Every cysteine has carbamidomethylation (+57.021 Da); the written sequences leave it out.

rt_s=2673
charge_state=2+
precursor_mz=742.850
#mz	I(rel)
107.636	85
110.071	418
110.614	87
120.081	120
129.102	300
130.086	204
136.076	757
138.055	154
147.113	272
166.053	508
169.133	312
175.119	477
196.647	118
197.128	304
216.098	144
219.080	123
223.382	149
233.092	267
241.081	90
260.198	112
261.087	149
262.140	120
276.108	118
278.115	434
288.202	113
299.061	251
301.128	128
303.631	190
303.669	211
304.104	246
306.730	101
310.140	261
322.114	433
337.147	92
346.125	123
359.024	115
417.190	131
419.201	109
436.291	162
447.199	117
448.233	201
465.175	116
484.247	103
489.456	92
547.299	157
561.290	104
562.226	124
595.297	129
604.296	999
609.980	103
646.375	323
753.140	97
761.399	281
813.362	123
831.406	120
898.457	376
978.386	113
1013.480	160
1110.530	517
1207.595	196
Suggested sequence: YNPPDHDVVAMAR [99%]
PTMs: none; Calculated monoisotopic mass: 1483.6878 Da; Bond coverage: 9 of 12; Protein: Bromodomain-containing protein 2 (BRD2, P25440); Position in protein: 428-440; Residues the ladder does not order: Y1-N2, A10-A12
Fragment annotation: 175.119 [y1+ +R], 448.233 [y4+ +AMA], 547.299 [y5+ +V], 646.375 [y6+ +V], 761.399 [y7+ +D], 898.457 [y8+ +H], 1013.480 [y9+ +D], 1110.530 [y10+ +P], 1207.595 [y11+ +P], 604.296 [y11++], 278.115 [b2+ +YN], 595.297 [y11-H2O++], 261.087 [b2-NH3+], 310.140 [int. PPD], 447.199 [int. PPDH], 465.175 [int. PDHD], 562.226 [int. PPDHD], 110.071 [immonium H], 136.076 [immonium Y]

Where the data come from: The study covers Caenorhabditis elegans and Homo sapiens. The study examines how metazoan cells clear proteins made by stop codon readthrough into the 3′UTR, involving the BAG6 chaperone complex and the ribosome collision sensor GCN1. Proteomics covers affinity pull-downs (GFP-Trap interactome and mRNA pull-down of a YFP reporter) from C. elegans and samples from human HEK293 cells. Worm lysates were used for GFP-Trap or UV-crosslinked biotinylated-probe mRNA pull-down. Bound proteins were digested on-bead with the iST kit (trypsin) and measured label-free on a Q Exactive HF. Digestion protease: trypsin. Instrument = Q Exactive HF; fragmentation = HCD.